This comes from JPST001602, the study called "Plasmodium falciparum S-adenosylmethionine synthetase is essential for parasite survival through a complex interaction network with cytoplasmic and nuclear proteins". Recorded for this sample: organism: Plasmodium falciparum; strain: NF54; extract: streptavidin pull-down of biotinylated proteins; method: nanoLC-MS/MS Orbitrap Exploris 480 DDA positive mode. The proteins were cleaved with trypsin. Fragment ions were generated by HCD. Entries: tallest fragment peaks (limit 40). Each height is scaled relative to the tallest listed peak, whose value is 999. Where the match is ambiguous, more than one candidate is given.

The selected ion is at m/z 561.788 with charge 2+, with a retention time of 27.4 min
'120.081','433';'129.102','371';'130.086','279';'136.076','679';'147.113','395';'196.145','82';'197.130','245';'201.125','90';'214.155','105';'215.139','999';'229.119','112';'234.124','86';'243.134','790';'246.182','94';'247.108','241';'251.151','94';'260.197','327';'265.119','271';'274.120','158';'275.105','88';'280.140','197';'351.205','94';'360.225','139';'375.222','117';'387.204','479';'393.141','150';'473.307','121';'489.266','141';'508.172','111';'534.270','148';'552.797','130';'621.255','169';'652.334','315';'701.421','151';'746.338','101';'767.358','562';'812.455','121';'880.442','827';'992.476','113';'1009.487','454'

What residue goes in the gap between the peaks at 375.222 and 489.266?
Subtraction gives 114.044, which matches the residue mass of asparagine (N) (114.043).

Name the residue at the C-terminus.
Lysine, i.e. K.

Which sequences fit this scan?
IEIDYNDLK
Confidence: secure, 99%

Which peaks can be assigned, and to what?
129.102 y1-H2O, 130.086 y1-NH3, 136.076 Y immonium, 147.113 y1, 201.125 internal-ID-CO, 215.139 a2, 229.119 internal-ID, 243.134 b2, 260.197 y2, 375.222 y3, 393.141 internal-DYN, 489.266 y4, 508.172 internal-DYND, 652.334 y5, 767.358 y6, 880.442 y7, 1009.487 y8

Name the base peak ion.
At m/z 215.139: a2, corresponding to the first 2 residues (IE), charge 1+, minus CO.